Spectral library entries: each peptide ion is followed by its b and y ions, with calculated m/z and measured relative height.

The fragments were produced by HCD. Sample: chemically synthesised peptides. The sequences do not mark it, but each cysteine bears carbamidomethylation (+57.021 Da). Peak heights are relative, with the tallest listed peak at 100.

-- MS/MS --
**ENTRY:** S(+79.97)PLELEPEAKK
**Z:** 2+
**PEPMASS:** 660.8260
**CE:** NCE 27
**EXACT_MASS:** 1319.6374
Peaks
147.113=10 y1
265.058=2 b2
275.208=6 y2
346.245=8 y3
378.142=17 b3
472.258=4 y8++
507.185=12 b4
528.800=15 y9++
572.340=36 y5
577.327=39 y10++
620.269=3 b5
701.383=18 y6
749.312=5 b6
814.467=39 y7
943.509=100 y8
1056.594=9 y9

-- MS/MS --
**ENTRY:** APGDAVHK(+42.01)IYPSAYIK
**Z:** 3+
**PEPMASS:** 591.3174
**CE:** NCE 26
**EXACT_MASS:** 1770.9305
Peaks
147.113=6 y1
169.097=12 b2
260.197=4 y2
339.695=6 y6++
341.146=4 b4
409.711=16 b8++
421.226=4 y7++
466.253=12 b9++
547.785=6 b10++
562.821=6 y9++
581.329=4 y5
631.351=10 y10++
639.828=4 b12++
648.310=2 b7
675.346=2 b13++
678.382=42 y6
680.885=2 y11++
716.403=8 y12++
773.917=8 y13++
802.428=100 y14++
818.416=4 b8
841.445=28 y7
850.954=30 y15++
931.500=6 b9
954.529=16 y8
1094.563=2 b10
1124.635=6 y9

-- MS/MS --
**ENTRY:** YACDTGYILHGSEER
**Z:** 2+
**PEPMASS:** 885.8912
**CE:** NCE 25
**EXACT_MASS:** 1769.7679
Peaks
175.119=9 y1
235.108=8 b2
304.162=21 y2
395.138=16 b3
433.204=3 y3
510.165=17 b4
520.236=7 y4
577.258=72 y5
580.788=2 y10++
611.213=8 b5
631.312=35 y11++
668.234=7 b6
688.826=7 y12++
714.317=77 y6
768.841=100 y13++
804.360=31 y14++
827.401=70 y7
831.298=15 b7
940.485=38 y8
944.382=24 b8
1057.466=16 b9
1103.548=15 y9
1160.569=39 y10
1194.525=42 b10
1251.546=6 b11
1261.617=32 y11
1338.578=2 b12
1376.644=23 y12
1467.621=16 b13
1536.675=8 y13
1596.663=7 b14